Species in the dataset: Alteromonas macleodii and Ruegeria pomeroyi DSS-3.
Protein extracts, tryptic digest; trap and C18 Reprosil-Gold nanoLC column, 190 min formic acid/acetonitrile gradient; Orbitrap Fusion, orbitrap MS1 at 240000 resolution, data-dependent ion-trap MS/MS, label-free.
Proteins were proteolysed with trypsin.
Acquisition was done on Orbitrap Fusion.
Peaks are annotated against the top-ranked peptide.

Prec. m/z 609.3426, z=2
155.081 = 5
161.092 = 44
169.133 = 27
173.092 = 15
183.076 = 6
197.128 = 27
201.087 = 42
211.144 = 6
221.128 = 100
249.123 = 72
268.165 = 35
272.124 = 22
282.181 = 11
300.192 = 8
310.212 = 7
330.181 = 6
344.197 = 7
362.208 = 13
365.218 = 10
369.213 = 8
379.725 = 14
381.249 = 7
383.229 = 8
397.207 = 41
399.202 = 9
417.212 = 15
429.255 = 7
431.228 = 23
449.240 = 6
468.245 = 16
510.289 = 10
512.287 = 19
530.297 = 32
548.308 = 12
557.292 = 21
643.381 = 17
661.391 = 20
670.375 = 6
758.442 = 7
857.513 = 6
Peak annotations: 161.092 is y2, 557.292 is y6, 670.375 is y7, 249.123 is b2, 362.208 is b3, 449.240 is b4, 548.308 is b5, 661.391 is b6, 758.442 is b7, 857.513 is b8, 272.124 is y3-18, 344.197 is b3-18, 431.228 is b4-18, 530.297 is b5-18, 643.381 is b6-18, 221.128 is a2, 169.133 is PV-28 internal, 173.092 is AE-28 internal, 183.076 is AE-18 internal, 197.128 is PV internal, 201.087 is AE internal, 211.144 is LP internal, 268.165 is PVA internal, 282.181 is ISV-18 internal, 300.192 is ISV internal, 310.212 is VLP internal, 381.249 is LPVA internal, 397.207 is PVAE internal, 468.245 is PVAEA internal
Peptide candidates:
1. TFISVLPVAEAA	firm, 99%
Modifications: none
Monoisotopic mass: 1216.6703 Da
Precursor error: +0.3 ppm
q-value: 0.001
Source protein: Large ribosomal subunit protein bL27 (rpmA, Q5LRY1)
Precursor neutral mass: 1216.671 Da
Specificity: one end was not made by the enzyme
Order taken from the database: T1-F2, A9-E10